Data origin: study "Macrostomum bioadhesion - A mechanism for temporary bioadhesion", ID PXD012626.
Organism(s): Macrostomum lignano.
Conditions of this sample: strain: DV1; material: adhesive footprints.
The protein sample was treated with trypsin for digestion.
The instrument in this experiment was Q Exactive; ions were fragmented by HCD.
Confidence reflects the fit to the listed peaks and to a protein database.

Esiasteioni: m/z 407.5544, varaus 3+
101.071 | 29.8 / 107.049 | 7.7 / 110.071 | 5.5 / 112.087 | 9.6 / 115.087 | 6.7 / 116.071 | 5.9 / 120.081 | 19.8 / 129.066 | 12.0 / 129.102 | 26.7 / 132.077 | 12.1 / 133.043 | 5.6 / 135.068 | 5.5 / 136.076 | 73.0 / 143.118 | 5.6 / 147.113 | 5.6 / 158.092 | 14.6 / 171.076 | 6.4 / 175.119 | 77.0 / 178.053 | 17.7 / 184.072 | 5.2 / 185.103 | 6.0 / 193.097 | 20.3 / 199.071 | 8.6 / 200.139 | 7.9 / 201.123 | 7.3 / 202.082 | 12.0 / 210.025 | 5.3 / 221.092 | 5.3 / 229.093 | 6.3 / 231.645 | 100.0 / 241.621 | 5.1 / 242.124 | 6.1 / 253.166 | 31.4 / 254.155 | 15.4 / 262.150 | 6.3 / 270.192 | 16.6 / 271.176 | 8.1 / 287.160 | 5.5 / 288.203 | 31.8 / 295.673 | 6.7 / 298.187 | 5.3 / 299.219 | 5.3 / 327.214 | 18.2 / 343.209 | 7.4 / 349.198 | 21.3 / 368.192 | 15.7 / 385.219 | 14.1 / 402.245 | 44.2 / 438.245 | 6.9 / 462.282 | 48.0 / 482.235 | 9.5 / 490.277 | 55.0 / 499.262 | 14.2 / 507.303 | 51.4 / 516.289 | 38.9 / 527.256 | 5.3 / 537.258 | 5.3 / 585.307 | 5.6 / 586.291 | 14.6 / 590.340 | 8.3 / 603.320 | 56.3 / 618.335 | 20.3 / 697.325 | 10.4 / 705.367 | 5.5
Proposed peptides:
- LRGYQSNNLR | 99%
Modifications: none
Molecular formula: C51H85N19O16
Error: -0.7 ppm
Share of listed intensity explained: 60%
Bond coverage: 8 of 9
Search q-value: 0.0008
Measured neutral mass: 1219.641 Da
Fragment annotation:
101.071 | 29.8 "imm Q" / 107.049 | 7.7 "?" / 110.071 | 5.5 "?" / 112.087 | 9.6 "imm R-NH3" / 115.087 | 6.7 "?" / 116.071 | 5.9 "?" / 120.081 | 19.8 "?" / 129.066 | 12.0 "?" / 129.102 | 26.7 "?" / 132.077 | 12.1 "?" / 133.043 | 5.6 "?" / 135.068 | 5.5 "?" / 136.076 | 73.0 "imm Y" / 143.118 | 5.6 "?" / 147.113 | 5.6 "?" / 158.092 | 14.6 "y1-NH3" / 171.076 | 6.4 "?" / 175.119 | 77.0 "y1" / 178.053 | 17.7 "?" / 184.072 | 5.2 "internal-SN-H2O" / 185.103 | 6.0 "?" / 193.097 | 20.3 "internal-GY-CO" / 199.071 | 8.6 "?" / 200.139 | 7.9 "?" / 201.123 | 7.3 "?" / 202.082 | 12.0 "internal-SN" / 210.025 | 5.3 "?" / 221.092 | 5.3 "internal-GY" / 229.093 | 6.3 "internal-NN" / 231.645 | 100.0 "?" / 241.621 | 5.1 "?" / 242.124 | 6.1 "?" / 253.166 | 31.4 "b2-NH3" / 254.155 | 15.4 "?" / 262.150 | 6.3 "?" / 270.192 | 16.6 "b2" / 271.176 | 8.1 "y2-NH3" / 287.160 | 5.5 "?" / 288.203 | 31.8 "y2" / 295.673 | 6.7 "?" / 298.187 | 5.3 "?" / 299.219 | 5.3 "a3" / 327.214 | 18.2 "b3" / 343.209 | 7.4 "?" / 349.198 | 21.3 "?" / 368.192 | 15.7 "?" / 385.219 | 14.1 "y3-NH3" / 402.245 | 44.2 "y3" / 438.245 | 6.9 "?" / 462.282 | 48.0 "a4" / 482.235 | 9.5 "?" / 490.277 | 55.0 "b4" / 499.262 | 14.2 "y4-NH3" / 507.303 | 51.4 "?" / 516.289 | 38.9 "y4" / 527.256 | 5.3 "?" / 537.258 | 5.3 "?" / 585.307 | 5.6 "y5-H2O" / 586.291 | 14.6 "y5-NH3" / 590.340 | 8.3 "a5" / 603.320 | 56.3 "y5" / 618.335 | 20.3 "b5" / 697.325 | 10.4 "?" / 705.367 | 5.5 "b6"